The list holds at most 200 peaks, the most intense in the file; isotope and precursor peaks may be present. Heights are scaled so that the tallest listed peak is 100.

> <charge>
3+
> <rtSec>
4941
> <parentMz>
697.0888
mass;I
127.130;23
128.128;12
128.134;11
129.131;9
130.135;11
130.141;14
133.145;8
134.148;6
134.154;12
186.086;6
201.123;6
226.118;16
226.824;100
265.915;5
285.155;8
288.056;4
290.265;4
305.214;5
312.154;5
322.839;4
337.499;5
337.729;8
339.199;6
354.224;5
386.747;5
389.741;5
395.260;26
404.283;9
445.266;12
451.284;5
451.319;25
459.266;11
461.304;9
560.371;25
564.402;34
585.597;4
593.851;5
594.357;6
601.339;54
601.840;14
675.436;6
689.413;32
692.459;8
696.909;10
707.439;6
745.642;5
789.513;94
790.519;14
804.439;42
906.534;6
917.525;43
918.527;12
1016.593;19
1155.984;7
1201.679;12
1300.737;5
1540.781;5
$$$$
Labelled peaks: 789.513 -> y(4); 917.525 -> b(6); 804.439 -> b(5); 564.402 -> y(2); 689.413 -> b(4); 395.260 -> y(4)^2; 560.371 -> b(3); 451.319 -> y(1); 127.130 -> reporter ion; 1016.593 -> b(7); 226.118 -> internal PQ; 130.141 -> reporter ion; 790.519 -> y(4) 13C; 128.128 -> reporter ion; 134.154 -> reporter ion; 1201.679 -> b(9); 918.527 -> b(6) 13C; 128.134 -> reporter ion; 130.135 -> reporter ion; 404.283 -> b(1); 129.131 -> reporter ion; 461.304 -> b(2); 133.145 -> reporter ion; 285.155 -> internal VNA; 692.459 -> y(3); 186.086 -> internal NA; 134.148 -> reporter ion; 675.436 -> y(3)-NH3; 339.199 -> internal PQL; 305.214 -> cleaved tag; 1300.737 -> b(10); 386.747 -> y(4)-NH3^2
Match: (+304.21)-VGVEN(+0.98)LVNAVPQLK(+304.21)
How sure: 99%
Modifications: a TMTpro tag on the N-terminus, deamidation on N5 and a TMTpro tag on K14
Formula: C82[13C]14H163N19[15N]4O27
Calculated monoisotopic mass: 2088.2440 Da
Precursor mass error: +0.3 ppm
Explained intensity: 66%
Order not shown by the fragments: N8-A9

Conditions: Enzyme used for proteolysis: trypsin. Note that the instrument was Orbitrap Fusion Lumos.